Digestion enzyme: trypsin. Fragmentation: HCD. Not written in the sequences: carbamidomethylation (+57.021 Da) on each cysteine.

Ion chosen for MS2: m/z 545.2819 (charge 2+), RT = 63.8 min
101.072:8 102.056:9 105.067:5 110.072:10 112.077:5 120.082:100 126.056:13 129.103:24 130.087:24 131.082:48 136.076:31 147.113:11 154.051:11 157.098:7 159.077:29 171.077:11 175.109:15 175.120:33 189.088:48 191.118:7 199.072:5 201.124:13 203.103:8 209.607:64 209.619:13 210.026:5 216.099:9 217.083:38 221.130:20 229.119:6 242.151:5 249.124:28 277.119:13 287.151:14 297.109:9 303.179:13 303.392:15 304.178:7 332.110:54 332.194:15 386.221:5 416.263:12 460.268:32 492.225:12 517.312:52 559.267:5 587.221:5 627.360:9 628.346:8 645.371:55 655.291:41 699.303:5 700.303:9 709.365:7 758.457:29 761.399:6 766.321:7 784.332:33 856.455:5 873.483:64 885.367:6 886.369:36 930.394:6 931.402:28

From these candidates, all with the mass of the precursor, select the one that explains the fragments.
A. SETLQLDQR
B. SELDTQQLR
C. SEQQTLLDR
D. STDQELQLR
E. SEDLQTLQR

Best fit: E
b and y ions matched in the spectrum: 5 for A, 5 for B, 3 for C, 3 for D and 9 for E.

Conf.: 99%
Fragment matches:
y1: 175.120
y2: 303.179
y3: 416.263
y4: 517.312
y5: 645.371
y6: 758.457
y7: 873.483
b2: 217.083
b3: 332.110
y5-H2O: 627.360
y5-NH3: 628.346
y7-NH3: 856.455
b2-H2O: 199.072
a2: 189.088
Imm-Q: 101.072
Imm-E: 102.056
Apparently also in the isolation window: SAFEYCGQK (2+, m/z 545.24): y1 147.113, b2 159.077, y3 332.194, y4 492.225, y5 655.291, y6 784.332, y7 931.402